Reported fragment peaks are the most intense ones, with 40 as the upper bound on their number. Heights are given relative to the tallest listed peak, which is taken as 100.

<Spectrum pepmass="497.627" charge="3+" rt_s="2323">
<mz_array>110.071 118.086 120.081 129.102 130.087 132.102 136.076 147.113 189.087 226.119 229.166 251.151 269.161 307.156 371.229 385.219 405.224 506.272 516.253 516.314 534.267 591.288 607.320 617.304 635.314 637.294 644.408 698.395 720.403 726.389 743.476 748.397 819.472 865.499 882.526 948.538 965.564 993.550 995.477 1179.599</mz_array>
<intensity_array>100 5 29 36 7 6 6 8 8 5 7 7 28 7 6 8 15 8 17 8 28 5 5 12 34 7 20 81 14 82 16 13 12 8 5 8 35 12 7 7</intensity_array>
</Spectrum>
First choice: RTFETIVKQQIK
Confidence in the match: high, 99%
Molecular formula: C67H115N19O19; Theoretical neutral mass: 1489.8617 Da; Explained intensity: 39%; Backbone bonds with an ion: 7 of 11; Protein: Interferon-induced GTP-binding protein Mx1 (MX1, P20591); Location: 452-463; Protein's organism: Homo sapiens; Observed mass: 1489.859 Da; Order not shown by the fragments: R1-F3, Q9-I11
Ion assignments:
147.113 y1
516.314 y4
644.408 y5
743.476 y6
405.224 b3
534.267 b4
635.314 b5
748.397 b6
129.102 y1-H2O
130.087 y1-NH3
371.229 y3-NH3
516.253 b4-H2O
617.304 b5-H2O
506.272 a4
607.320 a5
720.403 a6
385.219 internal-KQQ
120.081 imm. F

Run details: Taxon: Homo sapiens. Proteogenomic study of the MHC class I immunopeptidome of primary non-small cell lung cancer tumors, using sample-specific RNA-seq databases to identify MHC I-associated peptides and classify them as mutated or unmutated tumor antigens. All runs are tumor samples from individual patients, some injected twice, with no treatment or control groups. Sample details: material: lung tumor tissue; clinical group: non-small cell lung carcinoma; extract: MHC class I immunoprecipitation (W6/32), eluted peptides. The spectra come from peptides that were not subjected to protease digestion. Acquisition was done on orbitrap.